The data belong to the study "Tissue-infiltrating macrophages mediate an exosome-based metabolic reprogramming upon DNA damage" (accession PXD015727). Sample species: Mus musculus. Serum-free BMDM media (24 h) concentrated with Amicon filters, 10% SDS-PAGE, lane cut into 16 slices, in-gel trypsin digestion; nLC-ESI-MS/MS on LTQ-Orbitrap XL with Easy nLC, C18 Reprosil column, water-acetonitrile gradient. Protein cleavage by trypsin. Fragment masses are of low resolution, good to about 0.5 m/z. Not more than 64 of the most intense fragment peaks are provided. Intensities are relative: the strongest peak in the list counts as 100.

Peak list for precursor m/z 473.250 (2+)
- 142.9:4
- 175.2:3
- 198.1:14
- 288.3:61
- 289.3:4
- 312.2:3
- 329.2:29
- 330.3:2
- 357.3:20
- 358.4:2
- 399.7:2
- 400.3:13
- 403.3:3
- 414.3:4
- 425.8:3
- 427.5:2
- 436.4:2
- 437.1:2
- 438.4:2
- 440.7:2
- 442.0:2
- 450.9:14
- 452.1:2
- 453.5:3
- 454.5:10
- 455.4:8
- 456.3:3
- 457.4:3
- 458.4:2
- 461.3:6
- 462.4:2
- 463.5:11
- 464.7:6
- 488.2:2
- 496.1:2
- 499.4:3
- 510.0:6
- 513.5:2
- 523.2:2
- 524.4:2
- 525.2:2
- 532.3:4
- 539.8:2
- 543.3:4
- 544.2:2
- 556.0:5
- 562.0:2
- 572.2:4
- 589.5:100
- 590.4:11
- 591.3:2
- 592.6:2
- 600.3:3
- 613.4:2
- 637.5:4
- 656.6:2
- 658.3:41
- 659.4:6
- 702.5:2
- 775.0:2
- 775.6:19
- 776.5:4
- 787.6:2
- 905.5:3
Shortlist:
#1 (cam)-IWGEDLR [0.90]
Elemental formula: C42H64N12O13
Monoisotopic mass: 944.4716 Da
Matched intensity: 63%
Backbone bonds with an ion: 6 of 6
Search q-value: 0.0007
Source protein: Nicotinamide phosphoribosyltransferase (Nampt, Q99KQ4)
Location: 290-296
Protein's organism: Mus musculus
Residues the ladder does not order: none
Interpreted peaks:
589.5  y5
288.3  y2
658.3  b5
329.2  a2
357.3  b2
775.6  y6
590.4  y5 iso1
659.4  b5 iso1
543.3  b4
532.3  y4
776.5  y6 iso1
572.2  y5-NH3
414.3  b3
403.3  y3
175.2  y1
358.4  b2 iso1
544.2  b4 iso1